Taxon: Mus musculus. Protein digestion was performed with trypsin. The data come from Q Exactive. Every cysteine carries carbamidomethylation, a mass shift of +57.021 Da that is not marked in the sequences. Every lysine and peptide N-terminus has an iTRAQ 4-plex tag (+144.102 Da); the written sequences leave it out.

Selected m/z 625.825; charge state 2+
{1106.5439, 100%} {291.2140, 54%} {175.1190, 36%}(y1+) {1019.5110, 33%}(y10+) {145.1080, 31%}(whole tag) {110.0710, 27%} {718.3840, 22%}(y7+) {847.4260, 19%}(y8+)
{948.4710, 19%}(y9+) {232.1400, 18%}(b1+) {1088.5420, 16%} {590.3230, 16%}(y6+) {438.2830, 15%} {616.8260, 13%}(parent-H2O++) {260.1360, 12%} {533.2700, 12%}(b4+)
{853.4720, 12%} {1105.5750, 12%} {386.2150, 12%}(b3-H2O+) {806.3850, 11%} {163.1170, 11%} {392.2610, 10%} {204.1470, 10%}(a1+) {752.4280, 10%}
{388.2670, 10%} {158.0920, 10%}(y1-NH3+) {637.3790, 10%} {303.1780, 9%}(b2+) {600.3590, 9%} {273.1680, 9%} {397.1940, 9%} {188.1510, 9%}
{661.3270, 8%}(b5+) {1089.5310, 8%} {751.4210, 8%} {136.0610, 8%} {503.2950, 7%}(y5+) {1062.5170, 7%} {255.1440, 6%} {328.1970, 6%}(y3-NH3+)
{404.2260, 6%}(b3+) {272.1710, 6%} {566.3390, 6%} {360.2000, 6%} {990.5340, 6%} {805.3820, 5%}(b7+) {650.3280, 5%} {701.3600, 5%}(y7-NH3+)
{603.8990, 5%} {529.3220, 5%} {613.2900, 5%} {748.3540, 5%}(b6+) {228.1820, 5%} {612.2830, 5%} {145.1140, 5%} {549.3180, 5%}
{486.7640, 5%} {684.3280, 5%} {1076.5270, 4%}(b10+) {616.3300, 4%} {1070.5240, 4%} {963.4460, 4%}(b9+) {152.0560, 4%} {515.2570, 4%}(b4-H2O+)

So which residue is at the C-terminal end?
Arginine, symbol R.

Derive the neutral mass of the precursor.
Mass (neutral) 1249.635 Da, computed as (m/z − 1.00728) × 2.

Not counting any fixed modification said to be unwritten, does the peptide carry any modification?
No, nothing to report.

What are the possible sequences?
SATEQSGTGIR - 0.99

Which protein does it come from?
Apoptosis-inducing factor 1, mitochondrial (Aifm1, Q9Z0X1), residues 518 to 528 (other genes whose proteins hold it: 1).

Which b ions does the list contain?
b1, b2, b3, b4, b5, b6, b7, b9 and b10.

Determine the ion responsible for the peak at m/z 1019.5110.
m/z 1019.5110 is assigned as y10+, that is, the last 10 residues (ATEQSGTGIR), charge 1+.